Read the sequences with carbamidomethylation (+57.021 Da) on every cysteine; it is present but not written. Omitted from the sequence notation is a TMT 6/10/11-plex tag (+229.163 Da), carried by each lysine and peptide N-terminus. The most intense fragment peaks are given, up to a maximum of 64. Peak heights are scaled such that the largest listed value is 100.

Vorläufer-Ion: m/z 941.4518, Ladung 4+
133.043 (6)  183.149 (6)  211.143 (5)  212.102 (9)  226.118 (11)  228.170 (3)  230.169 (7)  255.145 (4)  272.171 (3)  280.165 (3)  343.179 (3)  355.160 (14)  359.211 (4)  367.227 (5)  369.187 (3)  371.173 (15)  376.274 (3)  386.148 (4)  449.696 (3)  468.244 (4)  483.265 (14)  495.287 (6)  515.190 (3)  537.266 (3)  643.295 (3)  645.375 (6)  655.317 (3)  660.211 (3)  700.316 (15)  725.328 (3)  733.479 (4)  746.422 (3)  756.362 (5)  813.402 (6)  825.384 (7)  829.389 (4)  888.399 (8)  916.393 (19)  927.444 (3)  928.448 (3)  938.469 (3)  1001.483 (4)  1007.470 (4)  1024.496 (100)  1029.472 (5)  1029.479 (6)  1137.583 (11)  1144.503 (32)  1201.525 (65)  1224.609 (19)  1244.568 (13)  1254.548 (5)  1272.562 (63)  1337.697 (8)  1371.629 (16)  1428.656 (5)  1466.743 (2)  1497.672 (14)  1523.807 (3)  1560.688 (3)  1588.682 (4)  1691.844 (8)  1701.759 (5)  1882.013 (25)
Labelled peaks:
272.171	y2 +PR
483.265	y4 +PN
643.295	y5 +C
700.316	y6 +G
813.402	y7 +L
927.444	y8 +N
1024.496	y9 +P
1137.583	y10 +L
1224.609	y11 +S
1337.697	y12 +L
1466.743	y13 +E
1691.844	y15 +PQ
367.227	b1 +H
495.287	b2 +Q
655.317	b3 +C
756.362	b4 +T
916.393	b5 +C
1029.479	b6 +I
1144.503	b7 +D
1201.525	b8 +G
1272.562	b9 +A
1371.629	b10 +V
1428.656	b11 +G
1588.682	b12 +C
1701.759	b13 +I
255.145	y2-NH3
369.187	y3-NH3
1007.470	y9-NH3
449.696	b5-H2O++
1254.548	b9-H2O
888.399	a5
1001.483	a6
1244.568	a9
1560.688	a12
183.149	int(IP-CO)
211.143	int(IP)
212.102	int(PN)
226.118	int(PQ)
355.160	int(PQE)
371.173	int(CIP)
386.148	int(CPQ)
468.244	int(PQEL)
515.190	int(CPQE)
725.328	int(PLCPQE)
133.043	immonium C(cam)
230.169	whole tag
928.448	y8 13C
Sequences that fit:
1. HQCTCIDGAVGCIPLCPQELSLPNLGCPNPR, almost certain, 99%
Mass error: +0.3 ppm; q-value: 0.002; Protein's organism: Homo sapiens; Measured neutral mass: 3761.778 Da

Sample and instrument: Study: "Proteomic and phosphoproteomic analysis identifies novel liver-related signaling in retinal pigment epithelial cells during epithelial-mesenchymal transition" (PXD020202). The sample originates from Homo sapiens. Cleaved with trypsin. The experiment used Q Exactive as its mass spectrometer. Charge deconvolution was applied to those fragments whose charge was readable.